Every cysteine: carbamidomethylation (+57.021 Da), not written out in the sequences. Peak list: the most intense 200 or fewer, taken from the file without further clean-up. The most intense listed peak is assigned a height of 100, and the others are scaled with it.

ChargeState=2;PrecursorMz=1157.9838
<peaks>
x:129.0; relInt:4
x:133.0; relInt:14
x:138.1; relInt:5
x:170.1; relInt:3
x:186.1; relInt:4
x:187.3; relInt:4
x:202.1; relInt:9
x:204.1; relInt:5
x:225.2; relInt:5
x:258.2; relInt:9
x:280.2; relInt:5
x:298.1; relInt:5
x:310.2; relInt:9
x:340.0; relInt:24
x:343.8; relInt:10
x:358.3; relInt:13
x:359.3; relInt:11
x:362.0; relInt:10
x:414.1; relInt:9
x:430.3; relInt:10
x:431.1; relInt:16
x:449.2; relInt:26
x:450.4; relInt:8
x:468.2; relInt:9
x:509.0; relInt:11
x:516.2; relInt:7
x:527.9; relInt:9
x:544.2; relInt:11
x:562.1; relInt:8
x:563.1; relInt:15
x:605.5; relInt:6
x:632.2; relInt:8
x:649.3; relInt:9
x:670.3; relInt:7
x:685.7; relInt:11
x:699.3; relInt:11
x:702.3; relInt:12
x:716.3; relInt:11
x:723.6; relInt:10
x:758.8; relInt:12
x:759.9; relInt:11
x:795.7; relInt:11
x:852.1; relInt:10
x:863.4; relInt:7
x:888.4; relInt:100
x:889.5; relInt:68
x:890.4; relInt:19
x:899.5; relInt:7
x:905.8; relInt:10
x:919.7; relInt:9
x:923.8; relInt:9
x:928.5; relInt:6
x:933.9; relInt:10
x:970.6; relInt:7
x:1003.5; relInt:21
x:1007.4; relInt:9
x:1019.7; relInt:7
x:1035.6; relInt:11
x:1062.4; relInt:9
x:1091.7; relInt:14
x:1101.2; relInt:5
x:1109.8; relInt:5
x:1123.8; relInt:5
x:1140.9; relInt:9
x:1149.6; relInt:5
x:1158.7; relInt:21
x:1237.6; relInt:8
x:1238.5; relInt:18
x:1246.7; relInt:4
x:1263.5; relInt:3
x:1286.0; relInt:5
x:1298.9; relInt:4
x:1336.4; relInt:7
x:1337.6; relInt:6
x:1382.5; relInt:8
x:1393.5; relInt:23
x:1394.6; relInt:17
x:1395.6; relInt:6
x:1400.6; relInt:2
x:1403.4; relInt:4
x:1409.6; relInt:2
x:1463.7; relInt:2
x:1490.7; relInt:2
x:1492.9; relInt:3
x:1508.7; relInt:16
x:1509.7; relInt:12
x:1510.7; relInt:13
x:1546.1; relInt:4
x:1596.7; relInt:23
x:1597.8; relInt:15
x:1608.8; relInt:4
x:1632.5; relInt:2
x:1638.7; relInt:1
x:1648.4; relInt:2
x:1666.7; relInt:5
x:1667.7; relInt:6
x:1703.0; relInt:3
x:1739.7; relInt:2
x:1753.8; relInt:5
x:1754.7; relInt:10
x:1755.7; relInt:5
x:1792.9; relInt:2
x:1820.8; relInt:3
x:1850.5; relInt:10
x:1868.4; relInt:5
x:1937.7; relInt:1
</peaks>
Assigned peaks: 310.2 y(2) +YK | 468.2 y(4) +GT | 888.4 y(7) +PCY | 1003.5 y(8) +D | 1237.6 y(10) +FS | 1393.5 y(12) +GV | 1508.7 y(13) +N[Deamidated] | 1753.8 y(16) +SAS | 933.9 y(17)(2+) +I | 1101.2 y(20)(2+) +SCS | 202.1 b(2) +NS | 362.0 b(3) +C | 449.2 b(4) +S | 562.1 b(5) +I | 649.3 b(6) +S | 129.0 y(1)-H2O | 1490.7 y(13)-H2O | 431.1 b(4)-H2O | 544.2 b(5)-H2O | 632.2 b(6)-NH3 | 702.3 b(7)-H2O | 1409.6 b(14)-H2O | 889.5 y(7) isotope | 1394.6 y(12) isotope | 1509.7 y(13) isotope
Best hit: NSCSISASN[Deamidated]GVFSDPCYGTYK
Confidence in the match: about even, 40%

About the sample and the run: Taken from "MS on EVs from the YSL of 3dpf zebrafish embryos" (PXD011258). Organism(s): Danio rerio. Embryos dissociated with collagenase I; exosomes isolated from supernatant by ultracentrifugation; GFP-trap enrichment; nanoLC C18 100 min gradient on Orbitrap Fusion, HCD with ion trap MS2. Experimental condition: material: extracellular vesicles. The proteins were cleaved with trypsin. Tandem mass spectra were obtained on LTQ Orbitrap by means of HCD fragmentation. Fragment tolerance: 0.5 m/z.